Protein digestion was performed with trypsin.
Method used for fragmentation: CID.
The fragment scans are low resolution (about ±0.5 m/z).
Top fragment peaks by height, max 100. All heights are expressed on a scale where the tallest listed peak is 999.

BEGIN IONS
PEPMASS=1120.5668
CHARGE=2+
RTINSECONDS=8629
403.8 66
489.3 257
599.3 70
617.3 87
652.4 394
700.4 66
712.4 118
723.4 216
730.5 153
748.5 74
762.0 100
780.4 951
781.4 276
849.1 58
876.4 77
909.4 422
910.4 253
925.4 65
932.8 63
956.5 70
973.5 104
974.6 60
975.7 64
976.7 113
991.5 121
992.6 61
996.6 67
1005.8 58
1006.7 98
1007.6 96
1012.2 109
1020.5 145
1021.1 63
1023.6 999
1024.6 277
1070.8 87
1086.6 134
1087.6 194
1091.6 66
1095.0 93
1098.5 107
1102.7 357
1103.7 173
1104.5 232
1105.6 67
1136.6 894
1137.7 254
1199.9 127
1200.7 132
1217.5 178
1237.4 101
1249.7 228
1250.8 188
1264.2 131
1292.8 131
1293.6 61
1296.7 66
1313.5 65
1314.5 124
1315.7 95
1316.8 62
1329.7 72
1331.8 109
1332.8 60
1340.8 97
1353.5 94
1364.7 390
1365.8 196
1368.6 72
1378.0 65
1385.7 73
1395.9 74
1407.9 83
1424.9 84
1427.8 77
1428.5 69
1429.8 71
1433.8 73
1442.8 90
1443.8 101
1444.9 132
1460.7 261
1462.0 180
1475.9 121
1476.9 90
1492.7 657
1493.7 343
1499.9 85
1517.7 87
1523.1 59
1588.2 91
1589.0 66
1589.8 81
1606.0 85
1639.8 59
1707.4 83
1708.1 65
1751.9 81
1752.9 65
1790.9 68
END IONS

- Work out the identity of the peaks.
  489.3	y4
617.3	b6-H2O
652.4	y5
723.4	y6
730.5	b7-H2O
748.5	b7
780.4	y7
781.4	y7 iso1
876.4	b8
909.4	y8
910.4	y8 iso1
973.5	b9-H2O
974.6	b9-H2O iso1
991.5	b9
992.6	b9 iso1
1020.5	y18^2
1023.6	y9
1024.6	y9 iso1
1086.6	b10-H2O
1087.6	b10-NH3
1104.5	b10
1105.6	b10 iso1
1136.6	y10
1137.7	y10 iso1
1200.7	b11-NH3
1217.5	b11
1249.7	y11
1250.8	y11 iso1
1331.8	b12
1332.8	b12 iso1
1364.7	y12
1365.8	y12 iso1
1442.8	b13-H2O
1460.7	b13
1492.7	y13
1493.7	y13 iso1
1517.7	b14
1606.0	y14
1751.9	b16
1752.9	b16 iso1

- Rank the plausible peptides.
  SLAFDTIQDILNEGAYSNLR
Probability correct: 0.99

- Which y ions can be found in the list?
  y4, y5, y6, y7, y8, y9, y10, y11, y12, y13, y14 and y18.